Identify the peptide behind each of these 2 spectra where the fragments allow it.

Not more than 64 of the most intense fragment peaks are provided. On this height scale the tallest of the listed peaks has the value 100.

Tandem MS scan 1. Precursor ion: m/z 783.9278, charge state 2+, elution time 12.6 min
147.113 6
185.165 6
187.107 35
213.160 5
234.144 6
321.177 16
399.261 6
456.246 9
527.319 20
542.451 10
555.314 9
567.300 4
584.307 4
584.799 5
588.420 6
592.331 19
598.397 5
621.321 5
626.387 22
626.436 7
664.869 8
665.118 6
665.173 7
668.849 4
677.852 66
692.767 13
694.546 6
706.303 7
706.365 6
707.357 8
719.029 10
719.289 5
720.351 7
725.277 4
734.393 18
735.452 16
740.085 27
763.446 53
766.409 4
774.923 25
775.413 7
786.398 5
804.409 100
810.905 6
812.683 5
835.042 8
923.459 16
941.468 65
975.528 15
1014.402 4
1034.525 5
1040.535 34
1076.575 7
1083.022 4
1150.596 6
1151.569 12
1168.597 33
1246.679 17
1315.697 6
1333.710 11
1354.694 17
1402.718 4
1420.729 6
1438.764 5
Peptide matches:
- VLK(+58.01)QVHPDTGISSK (favoured)
Neutral mass: 1565.841 Da
Fragment matches: 147.11 y1; 185.17 a2; 213.16 b2; 234.14 y2; 321.18 y3; 399.26 b3; 527.32 b4; 567.30 b10^2; 584.80 y11^2; 592.33 y6; 626.39 b5; 668.85 y12-H2O^2; 677.85 y12^2; 707.36 y7; 734.39 y13^2; 735.45 a6; 763.45 b6; 774.92 precursor-H2O^2; 775.41 precursor-NH3^2; 786.40 y8-H2O; 804.41 y8; 923.46 y9-H2O; 941.47 y9; 975.53 b8; 1040.54 y10; 1076.58 b9; 1151.57 y11-NH3; 1168.60 y11; 1246.68 b11; 1315.70 b12-H2O; 1333.71 b12; 1354.69 y12

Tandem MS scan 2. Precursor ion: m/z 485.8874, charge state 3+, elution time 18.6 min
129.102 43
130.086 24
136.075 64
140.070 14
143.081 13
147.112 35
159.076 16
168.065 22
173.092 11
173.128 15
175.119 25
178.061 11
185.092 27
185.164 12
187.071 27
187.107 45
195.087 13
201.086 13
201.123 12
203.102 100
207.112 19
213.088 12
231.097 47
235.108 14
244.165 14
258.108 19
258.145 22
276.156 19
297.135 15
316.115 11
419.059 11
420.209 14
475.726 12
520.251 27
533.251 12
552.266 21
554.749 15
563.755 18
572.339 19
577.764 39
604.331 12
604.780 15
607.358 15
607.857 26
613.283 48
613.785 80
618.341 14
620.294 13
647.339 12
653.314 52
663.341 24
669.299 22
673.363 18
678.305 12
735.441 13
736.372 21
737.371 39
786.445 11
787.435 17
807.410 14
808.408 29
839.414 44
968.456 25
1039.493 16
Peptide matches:
- TEADAEK(+58.01)TFEEK (favoured)
Neutral mass: 1454.640 Da
Fragment matches: 129.10 y1-H2O; 130.09 y1-NH3; 147.11 y1; 203.10 y3^2; 213.09 b2-H2O; 231.10 b2; 258.11 int. ADA; 258.15 y2-H2O; 276.16 y2; 316.12 int. EAD; 420.21 y6^2; 475.73 y7-H2O^2; 520.25 y8^2; 552.27 y4; 577.76 y9^2; 613.28 y10^2; 653.31 y5; 839.41 y6; 968.46 y7; 1039.49 y8

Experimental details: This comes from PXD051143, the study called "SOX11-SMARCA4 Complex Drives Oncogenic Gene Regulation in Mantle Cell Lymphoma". Biological source: Homo sapiens. Experimental condition: strain: JVM2; material: nuclear protein extract; genotype: BioID2 only (control); treatment: doxycycline 0.1 ug/mL and biotin 50 uM; time: 24 h; extract: streptavidin pull-down of biotinylated proteins. Cleavage enzyme: trypsin. Instrument used: Orbitrap Fusion Lumos. Fragmentation used: HCD.